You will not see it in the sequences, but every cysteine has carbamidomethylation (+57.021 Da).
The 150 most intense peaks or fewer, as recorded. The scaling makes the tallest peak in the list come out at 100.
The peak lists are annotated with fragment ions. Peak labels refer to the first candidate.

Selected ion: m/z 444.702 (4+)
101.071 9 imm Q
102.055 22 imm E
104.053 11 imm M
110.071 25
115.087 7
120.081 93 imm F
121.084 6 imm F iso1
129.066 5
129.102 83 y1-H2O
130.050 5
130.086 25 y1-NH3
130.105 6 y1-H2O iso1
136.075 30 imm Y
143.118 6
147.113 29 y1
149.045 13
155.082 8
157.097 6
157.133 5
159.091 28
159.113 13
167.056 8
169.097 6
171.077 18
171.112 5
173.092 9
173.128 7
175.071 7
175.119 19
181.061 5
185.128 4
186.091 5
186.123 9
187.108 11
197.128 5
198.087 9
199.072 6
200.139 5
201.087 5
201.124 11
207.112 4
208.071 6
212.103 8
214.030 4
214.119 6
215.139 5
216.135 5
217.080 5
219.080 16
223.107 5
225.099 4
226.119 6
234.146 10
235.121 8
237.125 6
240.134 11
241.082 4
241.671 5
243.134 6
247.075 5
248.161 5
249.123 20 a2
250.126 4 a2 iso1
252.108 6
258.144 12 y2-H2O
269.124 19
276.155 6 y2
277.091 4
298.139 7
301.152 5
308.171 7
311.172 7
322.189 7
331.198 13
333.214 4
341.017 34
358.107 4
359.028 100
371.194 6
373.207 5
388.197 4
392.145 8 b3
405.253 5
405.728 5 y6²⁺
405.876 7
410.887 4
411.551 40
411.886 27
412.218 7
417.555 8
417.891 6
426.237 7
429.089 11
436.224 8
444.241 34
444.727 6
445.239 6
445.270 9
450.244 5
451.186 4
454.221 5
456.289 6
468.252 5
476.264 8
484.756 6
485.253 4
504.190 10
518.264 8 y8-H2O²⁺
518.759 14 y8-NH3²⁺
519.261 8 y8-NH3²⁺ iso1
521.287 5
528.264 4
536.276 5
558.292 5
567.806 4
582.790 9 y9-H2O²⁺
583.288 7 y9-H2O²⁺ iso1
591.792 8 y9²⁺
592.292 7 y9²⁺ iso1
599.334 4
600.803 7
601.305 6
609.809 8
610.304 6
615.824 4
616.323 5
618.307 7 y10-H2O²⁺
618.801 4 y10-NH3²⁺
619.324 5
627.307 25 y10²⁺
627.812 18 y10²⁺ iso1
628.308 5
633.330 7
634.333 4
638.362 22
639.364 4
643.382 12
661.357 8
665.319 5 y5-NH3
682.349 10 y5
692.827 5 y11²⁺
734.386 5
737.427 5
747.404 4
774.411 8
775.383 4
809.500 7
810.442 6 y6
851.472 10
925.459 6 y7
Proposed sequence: FEDMAEQDKSRYEK, very strong
Elemental formula: C75H114N20O28S
Share of listed intensity explained: 33%
Cleavages seen: 8 of 13

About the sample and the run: The analysed material came from Dreissena rostriformis bugensis. Sample details: material: digestive gland. Cleavage enzyme: trypsin. The mass spectrometer was Q Exactive HF-X.